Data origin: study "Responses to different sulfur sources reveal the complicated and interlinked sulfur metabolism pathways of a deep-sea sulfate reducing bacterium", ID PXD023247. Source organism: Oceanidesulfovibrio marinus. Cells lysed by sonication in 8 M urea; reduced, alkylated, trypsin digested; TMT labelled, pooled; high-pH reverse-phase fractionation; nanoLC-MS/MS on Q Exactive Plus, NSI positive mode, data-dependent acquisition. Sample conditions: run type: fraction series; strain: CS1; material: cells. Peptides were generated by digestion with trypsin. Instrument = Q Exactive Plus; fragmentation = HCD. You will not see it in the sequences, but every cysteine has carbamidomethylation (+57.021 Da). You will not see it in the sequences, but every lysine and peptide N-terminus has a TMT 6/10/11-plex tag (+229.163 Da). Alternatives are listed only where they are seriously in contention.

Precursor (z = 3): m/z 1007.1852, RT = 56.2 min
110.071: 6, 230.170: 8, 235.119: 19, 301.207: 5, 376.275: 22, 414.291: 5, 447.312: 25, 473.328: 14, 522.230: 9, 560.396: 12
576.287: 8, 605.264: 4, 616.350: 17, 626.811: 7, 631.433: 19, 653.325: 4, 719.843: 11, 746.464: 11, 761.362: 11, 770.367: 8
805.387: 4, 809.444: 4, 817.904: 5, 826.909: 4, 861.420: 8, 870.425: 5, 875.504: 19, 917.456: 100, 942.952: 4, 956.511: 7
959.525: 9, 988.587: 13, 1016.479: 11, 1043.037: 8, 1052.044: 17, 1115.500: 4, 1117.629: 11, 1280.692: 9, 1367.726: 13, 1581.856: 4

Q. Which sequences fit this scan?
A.
#1 ALSDWDPHTADTLSYEIEDALAK: 0.99

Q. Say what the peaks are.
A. b6 917.456, y2 447.312, y1 376.275, internal PH 235.119, y6 875.504, y4 631.433, y17²⁺ 1052.044, b4 616.350, a3 473.328, y7 988.587, y10 1367.726, y3 560.396, y5 746.464, b11²⁺ 719.843, y8 1117.629, b16²⁺ 1016.479, b12-H2O²⁺ 761.362, y9 1280.692, internal PHTAD 522.230, b14-H2O²⁺ 861.420, b8²⁺ 576.287, cleaved tag 230.170, y17-H2O²⁺ 1043.037, b12²⁺ 770.367, b9²⁺ 626.811, imm(H) 110.071, b1 301.207, b13-H2O²⁺ 817.904, b14²⁺ 870.425, b2 414.291, b13²⁺ 826.909, b15-H2O²⁺ 942.952, b10-H2O²⁺ 653.325, y12 1581.856

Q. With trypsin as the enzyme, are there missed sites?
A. Count: 0.